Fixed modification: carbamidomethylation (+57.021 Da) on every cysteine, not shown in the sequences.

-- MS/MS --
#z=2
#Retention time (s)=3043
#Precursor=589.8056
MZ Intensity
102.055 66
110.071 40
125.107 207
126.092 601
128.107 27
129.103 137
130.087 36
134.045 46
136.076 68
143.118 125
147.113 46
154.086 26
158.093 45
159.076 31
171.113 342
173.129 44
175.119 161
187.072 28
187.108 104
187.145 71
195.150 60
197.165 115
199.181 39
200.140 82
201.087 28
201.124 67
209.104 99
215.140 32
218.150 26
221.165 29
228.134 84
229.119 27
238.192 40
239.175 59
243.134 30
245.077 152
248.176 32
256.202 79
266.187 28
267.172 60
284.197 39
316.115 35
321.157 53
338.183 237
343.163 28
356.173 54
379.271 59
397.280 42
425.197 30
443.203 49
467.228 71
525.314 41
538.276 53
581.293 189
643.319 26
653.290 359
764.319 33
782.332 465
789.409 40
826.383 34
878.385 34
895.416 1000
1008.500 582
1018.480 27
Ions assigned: 102.055 -> immonium E, 136.076 -> immonium Y, 143.118 -> a1, 158.093 -> y1-NH3, 159.076 -> int(EG-CO), 171.113 -> b1, 175.119 -> y1, 187.072 -> int(EG), 215.140 -> int(LE-CO), 243.134 -> int(LE), 256.202 -> a2, 266.187 -> b2-H2O, 267.172 -> b2-NH3, 284.197 -> b2, 316.115 -> int(EGE), 321.157 -> y2-NH3, 338.183 -> y2, 379.271 -> b3-H2O, 397.280 -> b3, 467.228 -> y3, 581.293 -> prec-NH3++, 653.290 -> y5, 764.319 -> y6-H2O, 782.332 -> y6, 878.385 -> y7-NH3, 895.416 -> y7, 1008.500 -> y8
Best hit: [Acetyl]-KLLEGEEYR 99%
Chemical formula: C52H83N13O18
Monoisotopic mass: 1177.5979 Da
Error: -1.1 ppm
Share of listed intensity explained: 61%
Backbone bonds with an ion: 7 of 8

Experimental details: Sample species: Homo sapiens. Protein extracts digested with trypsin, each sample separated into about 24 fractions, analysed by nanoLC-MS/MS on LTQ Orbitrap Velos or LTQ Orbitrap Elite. The proteins were cleaved with trypsin. The fragmentation method was HCD.